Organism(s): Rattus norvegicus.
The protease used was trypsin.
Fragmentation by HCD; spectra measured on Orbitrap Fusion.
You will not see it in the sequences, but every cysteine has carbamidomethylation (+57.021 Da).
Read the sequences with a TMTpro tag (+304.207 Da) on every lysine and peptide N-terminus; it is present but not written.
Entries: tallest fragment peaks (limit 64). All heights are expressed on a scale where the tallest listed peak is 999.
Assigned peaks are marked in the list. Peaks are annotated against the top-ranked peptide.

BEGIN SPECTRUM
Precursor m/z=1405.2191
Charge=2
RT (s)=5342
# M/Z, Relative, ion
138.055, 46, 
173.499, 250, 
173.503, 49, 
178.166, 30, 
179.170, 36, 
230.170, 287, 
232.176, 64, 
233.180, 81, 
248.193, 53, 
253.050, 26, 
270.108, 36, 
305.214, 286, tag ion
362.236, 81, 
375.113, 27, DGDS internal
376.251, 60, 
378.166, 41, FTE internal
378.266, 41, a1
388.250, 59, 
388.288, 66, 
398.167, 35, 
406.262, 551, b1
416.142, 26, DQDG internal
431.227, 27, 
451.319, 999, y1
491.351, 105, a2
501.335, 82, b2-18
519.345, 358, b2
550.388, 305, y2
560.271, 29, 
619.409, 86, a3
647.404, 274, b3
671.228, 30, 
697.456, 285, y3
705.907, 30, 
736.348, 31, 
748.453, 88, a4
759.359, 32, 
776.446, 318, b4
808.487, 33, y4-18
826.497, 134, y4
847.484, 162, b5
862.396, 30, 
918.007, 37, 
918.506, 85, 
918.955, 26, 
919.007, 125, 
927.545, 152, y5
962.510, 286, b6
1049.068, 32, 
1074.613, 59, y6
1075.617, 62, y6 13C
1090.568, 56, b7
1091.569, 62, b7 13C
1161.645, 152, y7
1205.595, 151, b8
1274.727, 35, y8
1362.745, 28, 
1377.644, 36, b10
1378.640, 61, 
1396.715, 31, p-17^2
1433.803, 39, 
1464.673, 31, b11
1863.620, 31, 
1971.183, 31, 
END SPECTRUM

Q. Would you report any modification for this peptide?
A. No modifications to list.

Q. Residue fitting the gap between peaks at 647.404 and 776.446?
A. The gap equals 129.042 and corresponds to glutamate (E), which has a residue mass of 129.043.

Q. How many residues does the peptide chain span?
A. Peptide length = 20 residues.

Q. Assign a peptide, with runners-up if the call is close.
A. TIQEADQDGDSAISFTEFVK
Reliability: 0.99
Other possibilities: nothing close

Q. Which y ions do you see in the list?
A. y1, y2, y3, y4, y5, y6, y7 and y8.

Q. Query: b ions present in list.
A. b1, b2, b3, b4, b5, b6, b7, b8, b10 and b11.

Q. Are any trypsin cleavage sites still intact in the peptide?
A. None were missed.

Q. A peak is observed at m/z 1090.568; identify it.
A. Ion: b7. m/z: 1090.568. Corresponds to the first 7 residues (TIQEADQ), charge 1+.